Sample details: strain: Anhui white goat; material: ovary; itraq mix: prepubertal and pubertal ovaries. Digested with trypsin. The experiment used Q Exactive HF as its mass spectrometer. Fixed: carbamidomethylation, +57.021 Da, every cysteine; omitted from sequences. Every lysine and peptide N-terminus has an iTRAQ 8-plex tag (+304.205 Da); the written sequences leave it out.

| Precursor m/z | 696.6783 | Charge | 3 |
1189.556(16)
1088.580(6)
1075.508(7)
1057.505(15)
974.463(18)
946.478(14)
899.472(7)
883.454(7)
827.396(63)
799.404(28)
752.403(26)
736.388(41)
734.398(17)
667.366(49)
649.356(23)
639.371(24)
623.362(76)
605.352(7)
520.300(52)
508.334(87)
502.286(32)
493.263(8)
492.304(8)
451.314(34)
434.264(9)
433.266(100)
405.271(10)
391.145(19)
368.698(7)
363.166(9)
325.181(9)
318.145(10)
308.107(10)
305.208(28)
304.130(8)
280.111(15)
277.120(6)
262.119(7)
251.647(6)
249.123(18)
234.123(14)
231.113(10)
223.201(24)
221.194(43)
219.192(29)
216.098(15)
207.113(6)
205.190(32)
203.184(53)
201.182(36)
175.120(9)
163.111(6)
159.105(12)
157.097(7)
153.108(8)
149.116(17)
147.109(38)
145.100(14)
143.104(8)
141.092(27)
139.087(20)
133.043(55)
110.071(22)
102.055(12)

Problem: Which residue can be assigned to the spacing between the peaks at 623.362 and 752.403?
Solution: Taking the difference yields 129.041, in agreement with glutamate (E), residue mass 129.043.

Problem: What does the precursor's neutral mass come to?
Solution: It comes to 2087.013 Da, via (m/z − 1.00728) × 3.

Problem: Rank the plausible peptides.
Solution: QSFCFTNFEN(+0.98)GK
Confidence in the match: confident, 99%

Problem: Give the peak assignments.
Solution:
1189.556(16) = b7
1088.580(6) = ?
1075.508(7) = b6
1057.505(15) = b6-H2O
974.463(18) = b5
946.478(14) = ?
899.472(7) = y5
883.454(7) = ?
827.396(63) = b4
799.404(28) = a4
752.403(26) = y4
736.388(41) = ?
734.398(17) = y4-H2O
667.366(49) = b3
649.356(23) = b3-H2O
639.371(24) = a3
623.362(76) = y3
605.352(7) = y3-H2O
520.300(52) = b2
508.334(87) = y2
502.286(32) = b2-H2O
493.263(8) = ?
492.304(8) = a2
451.314(34) = y1
434.264(9) = ?
433.266(100) = b1
405.271(10) = a1
391.145(19) = ?
368.698(7) = ?
363.166(9) = int. FTN
325.181(9) = ?
318.145(10) = ?
308.107(10) = ?
305.208(28) = whole tag
304.130(8) = ?
280.111(15) = ?
277.120(6) = ?
262.119(7) = ?
251.647(6) = ?
249.123(18) = int. FT
234.123(14) = ?
231.113(10) = int. FT-H2O
223.201(24) = ?
221.194(43) = ?
219.192(29) = ?
216.098(15) = int. TN
207.113(6) = ?
205.190(32) = ?
203.184(53) = ?
201.182(36) = ?
175.120(9) = ?
163.111(6) = ?
159.105(12) = ?
157.097(7) = ?
153.108(8) = ?
149.116(17) = ?
147.109(38) = ?
145.100(14) = ?
143.104(8) = ?
141.092(27) = ?
139.087(20) = ?
133.043(55) = imm. C(cam)
110.071(22) = ?
102.055(12) = imm. E

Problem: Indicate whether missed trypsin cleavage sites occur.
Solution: None present.